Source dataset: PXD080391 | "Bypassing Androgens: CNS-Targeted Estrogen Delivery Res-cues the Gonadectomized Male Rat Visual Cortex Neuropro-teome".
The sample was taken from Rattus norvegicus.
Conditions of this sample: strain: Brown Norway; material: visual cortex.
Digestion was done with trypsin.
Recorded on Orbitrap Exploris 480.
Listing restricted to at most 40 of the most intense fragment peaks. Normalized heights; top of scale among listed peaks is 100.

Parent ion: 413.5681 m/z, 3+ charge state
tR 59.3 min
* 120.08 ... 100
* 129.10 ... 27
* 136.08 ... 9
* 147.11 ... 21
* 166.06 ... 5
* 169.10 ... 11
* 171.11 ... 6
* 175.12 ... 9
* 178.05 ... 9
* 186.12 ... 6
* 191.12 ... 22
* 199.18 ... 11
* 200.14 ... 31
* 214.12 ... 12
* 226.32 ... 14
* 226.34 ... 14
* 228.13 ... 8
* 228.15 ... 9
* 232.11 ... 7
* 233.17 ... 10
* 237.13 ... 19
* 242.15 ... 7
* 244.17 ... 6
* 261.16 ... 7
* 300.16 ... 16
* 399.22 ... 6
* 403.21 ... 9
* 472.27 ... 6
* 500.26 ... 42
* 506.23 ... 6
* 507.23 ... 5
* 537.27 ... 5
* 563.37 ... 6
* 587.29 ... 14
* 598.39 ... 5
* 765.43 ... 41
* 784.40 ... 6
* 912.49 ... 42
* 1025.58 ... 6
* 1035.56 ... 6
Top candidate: VNLFSDRFIK
Match confidence: near certain
PTMs: none; Formula: C58H91N15O15; Theoretical neutral mass: 1237.6819 Da; Mass error: +0.5 ppm; Matched intensity: 43%; Protein: Thy-1 membrane glycoprotein (Thy1, P01830); Residues: 78-87; Protein's organism: Rattus norvegicus; Precursor neutral mass: 1237.682 Da
Fragment assignments: immonium F = 120.08, y1-H2O = 129.10, y1 = 147.11, a2 = 186.12, b2 = 214.12, y4 = 563.37, y6 = 765.43, y7 = 912.49, y8 = 1025.58